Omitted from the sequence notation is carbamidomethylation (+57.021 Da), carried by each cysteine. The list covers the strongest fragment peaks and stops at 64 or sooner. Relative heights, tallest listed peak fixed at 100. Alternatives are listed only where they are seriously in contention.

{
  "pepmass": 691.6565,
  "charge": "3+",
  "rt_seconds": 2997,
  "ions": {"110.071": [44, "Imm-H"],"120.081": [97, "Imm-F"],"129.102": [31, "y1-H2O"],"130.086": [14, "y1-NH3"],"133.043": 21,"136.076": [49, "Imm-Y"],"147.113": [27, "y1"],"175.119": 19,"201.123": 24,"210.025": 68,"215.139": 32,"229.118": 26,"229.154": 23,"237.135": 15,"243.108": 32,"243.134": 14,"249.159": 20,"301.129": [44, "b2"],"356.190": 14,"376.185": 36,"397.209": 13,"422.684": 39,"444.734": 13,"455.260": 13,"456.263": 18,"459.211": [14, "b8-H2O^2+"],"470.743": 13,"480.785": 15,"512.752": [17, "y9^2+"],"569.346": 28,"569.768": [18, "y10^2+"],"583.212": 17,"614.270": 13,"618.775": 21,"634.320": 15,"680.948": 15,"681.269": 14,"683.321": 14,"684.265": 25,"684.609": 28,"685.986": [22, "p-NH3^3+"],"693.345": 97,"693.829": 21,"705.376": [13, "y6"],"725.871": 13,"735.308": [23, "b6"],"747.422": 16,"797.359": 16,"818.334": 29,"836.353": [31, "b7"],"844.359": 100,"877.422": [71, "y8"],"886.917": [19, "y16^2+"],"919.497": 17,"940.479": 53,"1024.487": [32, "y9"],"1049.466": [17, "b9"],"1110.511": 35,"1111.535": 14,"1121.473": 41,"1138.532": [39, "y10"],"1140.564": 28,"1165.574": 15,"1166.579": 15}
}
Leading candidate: YHSEAFTVNFGDTEEAKK
Certainty: high, 90%
Next best: none
PTMs: none; Elemental formula: C92H133N23O32; Precursor mass error: -0.5 ppm; Intensity explained: 35%; Bond coverage: 8 of 17; Protein: Alpha-1-antitrypsin (SERPINA1, P01009); Species: Homo sapiens; Observed mass: 2071.948 Da; Specificity: one end was not made by the enzyme

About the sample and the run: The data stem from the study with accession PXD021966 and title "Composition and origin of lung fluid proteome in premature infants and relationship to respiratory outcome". The sample was taken from Homo sapiens. Global proteomics of tracheal aspirate and plasma from intubated extremely premature infants with lung injury, to find the composition and origin of lung fluid proteins and candidate biomarkers of later respiratory outcome. This deposit contains tracheal aspirate and plasma runs from different infants. Sample conditions: material: tracheal aspirate; clinical group: intubated premature infant with lung injury. Proteins were subjected to digestion with trypsin. These are HCD spectra acquired on Q Exactive.